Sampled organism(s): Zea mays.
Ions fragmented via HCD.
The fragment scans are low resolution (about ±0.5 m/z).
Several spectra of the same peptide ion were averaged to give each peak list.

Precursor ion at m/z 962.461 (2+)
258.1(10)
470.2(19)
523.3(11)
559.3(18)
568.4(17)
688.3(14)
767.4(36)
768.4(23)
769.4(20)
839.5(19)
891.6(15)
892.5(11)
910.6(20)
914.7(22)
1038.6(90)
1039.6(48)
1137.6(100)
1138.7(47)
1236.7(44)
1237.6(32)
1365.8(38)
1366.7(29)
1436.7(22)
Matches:
  EGATEAEVVEAAAQANAHR: 0.90
PTMs: none | Chemical formula: C78H126N26O31 | Calculated mass: 1922.9082 Da | Matched intensity: 87% | Backbone bonds with an ion: 8 of 18
Annotation:
m/z 1137.6: y11
m/z 1038.6: y10
m/z 1039.6: y10 iso1
m/z 1138.7: y11 iso1
m/z 1236.7: y12
m/z 1365.8: y13
m/z 767.4: y7
m/z 1237.6: y12 iso1
m/z 1366.7: y13 iso1
m/z 768.4: y7 iso1
m/z 1436.7: y14
m/z 470.2: b5-18
m/z 559.3: b6
m/z 568.4: y5
m/z 891.6: y9-18
m/z 688.3: b7
m/z 892.5: y9-18 iso1
m/z 258.1: b3